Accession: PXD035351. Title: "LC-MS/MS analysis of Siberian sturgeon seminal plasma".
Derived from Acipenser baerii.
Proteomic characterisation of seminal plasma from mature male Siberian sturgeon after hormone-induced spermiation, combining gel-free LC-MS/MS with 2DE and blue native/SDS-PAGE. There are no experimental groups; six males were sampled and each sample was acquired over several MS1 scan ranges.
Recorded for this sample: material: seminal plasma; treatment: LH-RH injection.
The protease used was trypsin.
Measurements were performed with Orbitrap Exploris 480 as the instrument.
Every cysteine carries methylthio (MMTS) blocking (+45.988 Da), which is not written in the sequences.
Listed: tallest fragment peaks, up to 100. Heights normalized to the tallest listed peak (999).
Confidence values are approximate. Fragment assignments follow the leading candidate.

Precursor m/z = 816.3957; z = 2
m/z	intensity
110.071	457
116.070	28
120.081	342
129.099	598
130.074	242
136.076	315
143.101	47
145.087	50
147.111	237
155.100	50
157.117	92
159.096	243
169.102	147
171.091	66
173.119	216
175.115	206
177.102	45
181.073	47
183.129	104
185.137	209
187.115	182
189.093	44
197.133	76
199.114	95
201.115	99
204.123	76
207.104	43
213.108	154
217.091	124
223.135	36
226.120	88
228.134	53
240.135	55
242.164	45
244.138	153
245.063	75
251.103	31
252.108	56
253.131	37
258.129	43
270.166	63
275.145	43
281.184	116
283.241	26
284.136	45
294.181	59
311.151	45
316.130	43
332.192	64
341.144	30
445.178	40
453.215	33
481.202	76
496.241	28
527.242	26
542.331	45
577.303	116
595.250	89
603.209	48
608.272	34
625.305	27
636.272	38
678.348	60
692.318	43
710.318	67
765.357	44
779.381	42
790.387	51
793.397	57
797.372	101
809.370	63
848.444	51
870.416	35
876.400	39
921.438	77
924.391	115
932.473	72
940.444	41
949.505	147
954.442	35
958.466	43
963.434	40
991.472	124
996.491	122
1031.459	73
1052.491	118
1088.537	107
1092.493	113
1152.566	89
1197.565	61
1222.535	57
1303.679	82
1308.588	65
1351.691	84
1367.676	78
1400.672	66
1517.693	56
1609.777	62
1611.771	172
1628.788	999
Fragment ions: 147.111: y1; 294.181: y2; 577.303: y5; 678.348: y6; 848.444: y8; 949.505: y9; 954.442: b9; 1152.566: b11; 932.473: y9-NH3; 1517.693: y14-NH3; 110.071: immonium H; 120.081: immonium F
Hits: {"PICSHVTAVTPEGFK": "tentative"}